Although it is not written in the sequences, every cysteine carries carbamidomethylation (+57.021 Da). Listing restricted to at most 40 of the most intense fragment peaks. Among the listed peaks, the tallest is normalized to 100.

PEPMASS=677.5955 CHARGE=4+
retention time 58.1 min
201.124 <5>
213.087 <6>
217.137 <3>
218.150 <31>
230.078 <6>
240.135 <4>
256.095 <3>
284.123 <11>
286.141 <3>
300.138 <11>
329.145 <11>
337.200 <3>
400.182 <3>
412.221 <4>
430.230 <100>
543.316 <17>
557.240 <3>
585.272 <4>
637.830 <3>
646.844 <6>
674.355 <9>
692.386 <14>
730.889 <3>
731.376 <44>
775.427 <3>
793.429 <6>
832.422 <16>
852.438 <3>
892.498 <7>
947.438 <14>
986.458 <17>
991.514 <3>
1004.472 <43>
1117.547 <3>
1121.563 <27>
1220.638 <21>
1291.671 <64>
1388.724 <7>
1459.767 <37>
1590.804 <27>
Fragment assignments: 218.150 -> y2 | 430.230 -> y4 | 543.316 -> y5 | 674.355 -> y6 | 731.376 -> y7 | 832.422 -> y8 | 947.438 -> y9 | 1004.472 -> y10 | 1117.547 -> y11 | 337.200 -> b3 | 692.386 -> b7 | 793.429 -> b8 | 892.498 -> b9 | 1121.563 -> b11 | 1220.638 -> b12 | 1291.671 -> b13 | 1388.724 -> b14 | 1459.767 -> b15 | 1590.804 -> b16 | 852.438 -> b17++ | 201.124 -> y2-NH3 | 412.221 -> y4-H2O | 986.458 -> y10-H2O | 775.427 -> b8-H2O | 637.830 -> b13-NH3++ | 213.087 -> int(PD) | 230.078 -> int(ND) | 240.135 -> int(APA) | 284.123 -> int(PDA) | 286.141 -> int(DVA) | 300.138 -> int(PAM) | 329.145 -> int(VND) | 400.182 -> int(NDVA) | 585.272 -> int(PAMIGD)
Peptide matches: {"KHAGQGITVNDVAPAMIGDTGMIPDAK": "99%"}
Modified residues: none; Elemental formula: C115H191N33O38S2; Calculated monoisotopic mass: 2706.3469 Da; Intensity explained: 97%; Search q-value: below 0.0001; Protein: Uncharacterized protein (SMACR_08180, A0A8S8ZIR6); Residues: 202-228; Taxon: Sordaria macrospora; Measured neutral mass: 2706.353 Da

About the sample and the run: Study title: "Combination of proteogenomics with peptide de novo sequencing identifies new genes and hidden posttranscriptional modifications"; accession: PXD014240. Source species: Sordaria macrospora. Recorded for this sample: strain: R19027 (wild type); genotype: wild type; genome: PRJNA391581; material: mycelium; time: 7 days; medium: BMM liquid medium; method: trypsin digestion, pH 8. Protease used: trypsin.